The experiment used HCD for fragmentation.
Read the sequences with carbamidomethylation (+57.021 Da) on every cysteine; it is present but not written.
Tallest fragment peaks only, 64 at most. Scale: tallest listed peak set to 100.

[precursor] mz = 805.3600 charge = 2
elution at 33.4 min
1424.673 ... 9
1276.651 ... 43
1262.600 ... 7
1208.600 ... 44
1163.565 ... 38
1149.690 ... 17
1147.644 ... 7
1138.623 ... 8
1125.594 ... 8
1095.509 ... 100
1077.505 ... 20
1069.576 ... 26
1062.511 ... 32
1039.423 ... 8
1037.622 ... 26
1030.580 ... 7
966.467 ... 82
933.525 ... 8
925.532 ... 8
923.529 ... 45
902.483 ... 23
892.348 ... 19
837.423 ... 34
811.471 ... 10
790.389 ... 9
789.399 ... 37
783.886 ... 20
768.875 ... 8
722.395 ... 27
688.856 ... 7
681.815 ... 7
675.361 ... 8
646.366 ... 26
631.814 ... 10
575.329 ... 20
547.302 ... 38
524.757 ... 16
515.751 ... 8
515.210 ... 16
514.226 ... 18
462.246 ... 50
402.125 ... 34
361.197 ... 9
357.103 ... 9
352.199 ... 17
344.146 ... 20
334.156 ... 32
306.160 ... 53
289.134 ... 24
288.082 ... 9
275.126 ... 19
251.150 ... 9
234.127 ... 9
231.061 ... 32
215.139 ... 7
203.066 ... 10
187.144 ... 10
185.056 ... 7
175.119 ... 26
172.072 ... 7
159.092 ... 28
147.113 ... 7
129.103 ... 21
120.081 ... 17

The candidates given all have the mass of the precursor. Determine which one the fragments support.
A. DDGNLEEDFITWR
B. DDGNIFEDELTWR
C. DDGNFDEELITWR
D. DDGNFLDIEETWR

The answer is A. Match counts for b and y ions: 13 for A, 10 for B, 8 for C and 7 for D.

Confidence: secure
Fragment assignments: [(175.119, "y1"), (361.197, "y2"), (462.246, "y3"), (575.329, "y4"), (722.395, "y5"), (837.423, "y6"), (966.467, "y7"), (1095.509, "y8"), (1208.600, "y9"), (231.061, "b2"), (288.082, "b3"), (402.125, "b4"), (515.210, "b5"), (1077.505, "y8-H2O"), (681.815, "y11-NH3 2+"), (203.066, "a2"), (172.072, "internal GN"), (187.144, "internal IT-CO"), (215.139, "internal IT"), (120.081, "F immonium"), (159.092, "W immonium")]